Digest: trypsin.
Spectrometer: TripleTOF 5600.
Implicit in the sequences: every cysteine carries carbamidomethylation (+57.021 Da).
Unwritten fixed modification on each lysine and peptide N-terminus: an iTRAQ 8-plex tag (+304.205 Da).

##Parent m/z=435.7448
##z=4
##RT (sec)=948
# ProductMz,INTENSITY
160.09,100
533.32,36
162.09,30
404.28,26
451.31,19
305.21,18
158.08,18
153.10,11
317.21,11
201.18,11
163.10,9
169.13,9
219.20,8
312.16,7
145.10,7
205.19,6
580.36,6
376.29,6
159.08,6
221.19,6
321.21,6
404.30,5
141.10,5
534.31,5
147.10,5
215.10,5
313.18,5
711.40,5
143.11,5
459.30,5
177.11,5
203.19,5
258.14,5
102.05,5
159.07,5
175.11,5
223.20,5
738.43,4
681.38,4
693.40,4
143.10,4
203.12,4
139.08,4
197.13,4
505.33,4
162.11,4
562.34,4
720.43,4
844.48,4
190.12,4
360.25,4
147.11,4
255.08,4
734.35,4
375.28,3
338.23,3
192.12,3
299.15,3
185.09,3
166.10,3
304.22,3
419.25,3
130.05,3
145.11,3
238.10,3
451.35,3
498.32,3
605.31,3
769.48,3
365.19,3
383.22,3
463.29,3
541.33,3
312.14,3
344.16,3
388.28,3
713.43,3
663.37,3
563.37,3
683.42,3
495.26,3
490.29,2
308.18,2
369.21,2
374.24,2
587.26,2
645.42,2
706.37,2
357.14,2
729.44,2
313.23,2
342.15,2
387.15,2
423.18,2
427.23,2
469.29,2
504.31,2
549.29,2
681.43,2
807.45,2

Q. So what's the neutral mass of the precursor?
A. Applying (m/z − 1.00728) × 4 yields 1738.950 Da.

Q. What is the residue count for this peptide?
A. Length: 11 residues.

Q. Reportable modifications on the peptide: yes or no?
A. No reportable modification.

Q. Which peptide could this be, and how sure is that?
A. VEPVDASGTEK
Match confidence: 0.99

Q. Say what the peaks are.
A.
| m/z | ion |
|---|---|
| 102.05 | E immonium |
| 376.29 | a1 |
| 404.28 | b1 |
| 451.31 | y1 |
| 505.33 | a2 |
| 533.32 | b2 |
| 562.34 | y2-H2O |
| 580.36 | y2 |
| 720.43 | y4-H2O |
| 729.44 | b4 |
| 738.43 | y4 |
| 807.45 | y5-H2O |
| 844.48 | b5 |

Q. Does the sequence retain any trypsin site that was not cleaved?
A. No, none.

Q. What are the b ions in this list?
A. b1, b2, b4 and b5.